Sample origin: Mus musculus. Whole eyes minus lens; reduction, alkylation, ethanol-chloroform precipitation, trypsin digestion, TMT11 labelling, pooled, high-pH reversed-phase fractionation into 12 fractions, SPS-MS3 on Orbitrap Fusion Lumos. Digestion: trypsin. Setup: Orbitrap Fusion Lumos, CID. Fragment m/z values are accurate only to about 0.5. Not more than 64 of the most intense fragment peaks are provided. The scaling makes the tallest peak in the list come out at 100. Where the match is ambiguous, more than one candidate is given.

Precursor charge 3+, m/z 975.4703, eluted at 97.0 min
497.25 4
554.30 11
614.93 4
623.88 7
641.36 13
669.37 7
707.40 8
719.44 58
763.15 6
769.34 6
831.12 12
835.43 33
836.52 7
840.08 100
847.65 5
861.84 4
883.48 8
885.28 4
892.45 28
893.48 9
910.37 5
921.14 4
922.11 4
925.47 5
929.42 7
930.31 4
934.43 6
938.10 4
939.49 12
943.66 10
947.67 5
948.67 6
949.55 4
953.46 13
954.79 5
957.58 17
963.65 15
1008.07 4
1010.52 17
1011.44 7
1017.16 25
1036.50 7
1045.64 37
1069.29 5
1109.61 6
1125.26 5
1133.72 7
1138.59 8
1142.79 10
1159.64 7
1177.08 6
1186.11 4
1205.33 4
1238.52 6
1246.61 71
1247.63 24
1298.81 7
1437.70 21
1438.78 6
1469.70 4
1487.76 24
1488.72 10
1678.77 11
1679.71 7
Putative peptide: not identified